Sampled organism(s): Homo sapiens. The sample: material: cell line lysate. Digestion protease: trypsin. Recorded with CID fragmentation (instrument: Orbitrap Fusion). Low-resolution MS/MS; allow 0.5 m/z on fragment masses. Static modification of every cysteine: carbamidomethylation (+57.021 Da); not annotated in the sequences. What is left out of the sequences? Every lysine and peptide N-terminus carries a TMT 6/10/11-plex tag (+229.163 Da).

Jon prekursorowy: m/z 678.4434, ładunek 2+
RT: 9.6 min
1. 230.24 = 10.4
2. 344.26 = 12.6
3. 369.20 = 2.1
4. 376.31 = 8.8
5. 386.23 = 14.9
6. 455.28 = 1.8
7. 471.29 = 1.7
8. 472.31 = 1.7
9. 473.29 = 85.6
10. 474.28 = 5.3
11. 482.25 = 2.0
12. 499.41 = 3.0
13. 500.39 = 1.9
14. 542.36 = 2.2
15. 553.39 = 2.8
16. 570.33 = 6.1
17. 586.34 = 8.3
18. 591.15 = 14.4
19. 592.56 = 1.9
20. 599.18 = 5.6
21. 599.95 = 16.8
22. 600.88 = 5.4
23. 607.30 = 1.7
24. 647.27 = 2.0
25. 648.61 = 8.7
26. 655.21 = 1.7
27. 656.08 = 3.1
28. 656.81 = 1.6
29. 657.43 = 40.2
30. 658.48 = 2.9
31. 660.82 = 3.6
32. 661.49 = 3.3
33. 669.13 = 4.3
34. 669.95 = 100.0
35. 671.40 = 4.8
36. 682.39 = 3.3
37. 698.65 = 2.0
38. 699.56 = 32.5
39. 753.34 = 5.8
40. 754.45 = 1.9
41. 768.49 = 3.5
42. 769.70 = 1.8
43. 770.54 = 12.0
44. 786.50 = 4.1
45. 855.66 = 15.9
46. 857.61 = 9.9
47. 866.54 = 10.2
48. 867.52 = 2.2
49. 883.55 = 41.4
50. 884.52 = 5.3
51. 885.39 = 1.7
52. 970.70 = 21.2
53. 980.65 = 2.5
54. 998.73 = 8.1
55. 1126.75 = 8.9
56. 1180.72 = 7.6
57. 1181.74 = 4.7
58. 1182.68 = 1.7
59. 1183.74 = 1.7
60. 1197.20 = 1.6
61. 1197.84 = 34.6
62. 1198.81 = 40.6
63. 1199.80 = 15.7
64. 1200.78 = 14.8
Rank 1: RLAEALPK
Assignment confidence: almost certain, 99%
Theoretical neutral mass: 1354.8702 Da; Matched intensity: 50%; Bonds covered: 7 of 7; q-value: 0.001; Source protein: Transcription factor BTF3 (BTF3, P20290); Residues: 164-171; Order not fixed by the main ion series: none
What each peak is: y(1) (376.31) | b(1) (386.23) | y(2) (473.29) | y(2) iso1 (474.28) | b(2) (499.41) | a(3) (542.36) | b(3)-NH3 (553.39) | b(3) (570.33) | y(3) (586.34) | y(4) (657.43) | y(4) iso1 (658.48) | a(4) (671.40) | b(4)-NH3 (682.39) | b(4) (699.56) | b(5)-NH3 (753.34) | b(5)-NH3 iso1 (754.45) | y(5)-H2O (768.49) | b(5) (770.54) | y(5) (786.50) | a(6) (855.66) | y(6) (857.61) | b(6)-NH3 (866.54) | b(6)-NH3 iso1 (867.52) | b(6) (883.55) | b(6) iso1 (884.52) | y(7) (970.70) | b(7) (980.65)